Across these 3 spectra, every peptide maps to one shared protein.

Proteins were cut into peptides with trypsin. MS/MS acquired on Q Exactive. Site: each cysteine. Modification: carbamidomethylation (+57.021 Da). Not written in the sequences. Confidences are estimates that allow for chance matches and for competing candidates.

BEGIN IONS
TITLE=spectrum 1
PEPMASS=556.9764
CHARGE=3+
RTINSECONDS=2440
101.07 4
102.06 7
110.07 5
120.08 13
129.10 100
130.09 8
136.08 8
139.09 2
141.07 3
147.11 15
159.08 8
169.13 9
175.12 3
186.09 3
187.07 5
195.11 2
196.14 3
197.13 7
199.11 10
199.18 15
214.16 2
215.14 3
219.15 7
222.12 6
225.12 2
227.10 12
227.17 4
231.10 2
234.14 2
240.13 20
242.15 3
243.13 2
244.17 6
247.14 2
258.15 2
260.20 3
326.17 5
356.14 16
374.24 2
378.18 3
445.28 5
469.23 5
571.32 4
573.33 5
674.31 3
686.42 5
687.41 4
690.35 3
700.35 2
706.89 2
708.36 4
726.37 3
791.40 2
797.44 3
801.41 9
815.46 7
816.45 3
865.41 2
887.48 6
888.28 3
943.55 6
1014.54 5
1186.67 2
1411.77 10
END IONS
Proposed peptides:
1) EKPEELKELQANLK (confidence 0.99)
Marked peaks: 147.11 -> y1, 260.20 -> y2, 374.24 -> y3, 445.28 -> y4, 573.33 -> y5, 686.42 -> y6, 815.46 -> y7, 943.55 -> y8, 1411.77 -> y12, 258.15 -> b2, 726.37 -> b6, 129.10 -> y1-H2O, 130.09 -> y1-NH3, 797.44 -> y7-H2O, 240.13 -> b2-H2O, 708.36 -> b6-H2O, 102.06 -> a1, 356.14 -> PEE internal, 469.23 -> PEEL internal, 101.07 -> Q immonium

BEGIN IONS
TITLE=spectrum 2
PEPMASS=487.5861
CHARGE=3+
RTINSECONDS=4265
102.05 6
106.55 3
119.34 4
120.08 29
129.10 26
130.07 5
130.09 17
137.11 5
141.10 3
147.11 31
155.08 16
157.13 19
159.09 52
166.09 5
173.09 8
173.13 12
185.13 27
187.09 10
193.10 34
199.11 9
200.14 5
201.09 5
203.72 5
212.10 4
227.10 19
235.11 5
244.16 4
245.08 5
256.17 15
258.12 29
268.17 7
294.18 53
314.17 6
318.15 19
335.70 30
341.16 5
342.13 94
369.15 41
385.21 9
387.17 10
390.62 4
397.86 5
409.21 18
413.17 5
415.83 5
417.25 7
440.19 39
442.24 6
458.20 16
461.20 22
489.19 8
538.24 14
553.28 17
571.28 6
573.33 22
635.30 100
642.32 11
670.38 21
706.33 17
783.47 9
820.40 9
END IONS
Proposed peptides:
1) EAWALALAPEDFK (confidence 0.99)
Marked peaks: 147.11 -> y1, 294.18 -> y2, 409.21 -> y3, 538.24 -> y4, 635.30 -> y5, 318.15 -> y5++, 706.33 -> y6, 201.09 -> b2, 387.17 -> b3, 458.20 -> b4, 642.32 -> b6, 129.10 -> y1-H2O, 130.09 -> y1-NH3, 369.15 -> b3-H2O, 440.19 -> b4-H2O, 553.28 -> b5-H2O, 102.05 -> a1, 173.09 -> a2, 157.13 -> AL-CO internal, 185.13 -> AL internal, 199.11 -> PE-CO internal, 227.10 -> PE internal, 245.08 -> ED internal, 256.17 -> ALA internal, 258.12 -> AW internal, 342.13 -> PED internal, 413.17 -> APED internal, 442.24 -> AWAL internal, 120.08 -> F immonium, 159.09 -> W immonium

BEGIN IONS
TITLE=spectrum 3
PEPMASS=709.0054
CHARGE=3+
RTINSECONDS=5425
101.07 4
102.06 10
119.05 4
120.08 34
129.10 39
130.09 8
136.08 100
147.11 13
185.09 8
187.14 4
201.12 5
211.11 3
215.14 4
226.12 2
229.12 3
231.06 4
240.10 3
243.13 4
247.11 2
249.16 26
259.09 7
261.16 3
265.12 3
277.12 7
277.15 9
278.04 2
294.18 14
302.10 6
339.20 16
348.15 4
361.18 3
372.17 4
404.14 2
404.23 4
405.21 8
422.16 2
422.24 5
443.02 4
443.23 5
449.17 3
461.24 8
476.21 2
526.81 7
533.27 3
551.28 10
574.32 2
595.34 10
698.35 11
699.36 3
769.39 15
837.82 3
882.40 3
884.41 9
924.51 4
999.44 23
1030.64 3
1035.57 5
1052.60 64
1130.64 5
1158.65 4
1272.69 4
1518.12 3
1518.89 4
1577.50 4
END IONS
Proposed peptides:
1) IYTTIEEYLDDAFEQFK (confidence 0.99)
Marked peaks: 147.11 -> y1, 294.18 -> y2, 422.24 -> y3, 551.28 -> y4, 698.35 -> y5, 769.39 -> y6, 884.41 -> y7, 999.44 -> y8, 277.15 -> b2, 129.10 -> y1-H2O, 130.09 -> y1-NH3, 404.23 -> y3-H2O, 405.21 -> y3-NH3, 533.27 -> y4-H2O, 461.24 -> b4-H2O, 574.32 -> b5-H2O, 249.16 -> a2, 187.14 -> TI-CO internal, 201.12 -> LD-CO internal, 215.14 -> TI internal, 229.12 -> LD internal, 231.06 -> DD internal, 243.13 -> IE internal, 247.11 -> YT-H2O internal, 259.09 -> EE internal, 265.12 -> YT internal, 277.12 -> FE internal, 302.10 -> DDA internal, 348.15 -> AFE internal, 372.17 -> IEE internal, 404.14 -> EEY-H2O internal, 422.16 -> EEY internal, 449.17 -> DDAF internal, 101.07 -> Q immonium, 102.06 -> E immonium, 120.08 -> F immonium, 136.08 -> Y immonium

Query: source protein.
Protein translocase subunit SecA (secA, A0AA87NRB2, Treponema medium).

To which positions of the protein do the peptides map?
EAWALALAPEDFK (33-45), IYTTIEEYLDDAFEQFK (689-705), EKPEELKELQANLK (711-724).

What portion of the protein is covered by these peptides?
Coverage = 44/915 residues = 5%.